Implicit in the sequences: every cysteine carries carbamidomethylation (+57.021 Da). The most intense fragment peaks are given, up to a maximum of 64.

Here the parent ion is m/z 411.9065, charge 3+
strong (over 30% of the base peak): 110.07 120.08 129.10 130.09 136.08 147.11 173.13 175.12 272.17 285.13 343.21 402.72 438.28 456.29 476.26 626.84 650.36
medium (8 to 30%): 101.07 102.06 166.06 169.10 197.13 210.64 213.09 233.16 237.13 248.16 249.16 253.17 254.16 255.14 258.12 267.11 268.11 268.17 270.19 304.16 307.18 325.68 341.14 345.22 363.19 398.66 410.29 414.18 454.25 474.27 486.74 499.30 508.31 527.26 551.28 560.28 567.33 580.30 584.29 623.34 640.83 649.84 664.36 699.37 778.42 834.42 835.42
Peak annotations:
175.12,y1 +R
272.17,y2 +P
343.21,y3 +A
456.29,y4 +L
699.37,y6 +DQ
270.19,b2 +LR
438.28,b4 +PA
268.17,b5++ +P
650.36,b6 +D
325.68,b6++
778.42,b7 +Q
254.16,y2-H2O
255.14,y2-NH3
567.33,y5-NH3
253.17,b2-NH3
210.64,b4-H2O++
410.29,a4
341.14,internal PDQ
101.07,imm Q
Proposed sequence: LRPAPDQLAPR 99%
Mods: none; Molecular formula: C54H92N18O15; Precursor error: -1.0 ppm; Backbone bonds with an ion: 8 of 10; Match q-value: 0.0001; Source protein: Steryl-sulfatase (Sts, P50427); Position in protein: 548-558; Order not shown by the fragments: L1-R2, P3-A4

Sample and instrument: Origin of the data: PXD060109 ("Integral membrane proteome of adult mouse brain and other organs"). The origin of the sample is Mus musculus. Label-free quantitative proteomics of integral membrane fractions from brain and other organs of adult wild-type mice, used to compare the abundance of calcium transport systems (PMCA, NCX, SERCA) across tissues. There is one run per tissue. Conditions of this sample: genotype: wild type; material: spleen; extract: integral membrane fraction (carbonate-extracted); time: adult. Digested with trypsin.